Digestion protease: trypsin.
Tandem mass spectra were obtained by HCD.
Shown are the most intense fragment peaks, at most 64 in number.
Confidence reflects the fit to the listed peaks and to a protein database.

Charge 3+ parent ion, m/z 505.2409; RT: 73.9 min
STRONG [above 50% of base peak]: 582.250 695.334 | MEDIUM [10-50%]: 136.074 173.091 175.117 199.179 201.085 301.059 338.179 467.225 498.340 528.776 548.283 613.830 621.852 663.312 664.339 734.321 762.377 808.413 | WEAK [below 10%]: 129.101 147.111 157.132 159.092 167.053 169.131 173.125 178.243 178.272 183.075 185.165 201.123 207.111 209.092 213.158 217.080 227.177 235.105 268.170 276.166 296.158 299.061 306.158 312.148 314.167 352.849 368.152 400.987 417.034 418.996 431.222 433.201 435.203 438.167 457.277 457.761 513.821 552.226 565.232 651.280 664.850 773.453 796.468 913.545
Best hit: DNAHNVTVDLEMR
Probability: 99%
Could also be: none
Mods: none; Intensity explained: 15%; Bond coverage: 9 of 12; Residues the ladder does not order: D1-H4
Fragment matches:
  175.117 y1
  306.158 y2
  368.152 b7-NH3^2
  435.203 y3
  438.167 b4
  548.283 y4
  552.226 b5
  651.280 b6
  663.312 y5
  734.321 b7-H2O
  762.377 y6
Apparently also in the isolation window: EALIDEYR (2+), giving b2 201.085, b3 314.167, y2 338.179, y3 467.225, y4 582.250, y5 695.334, y6 808.413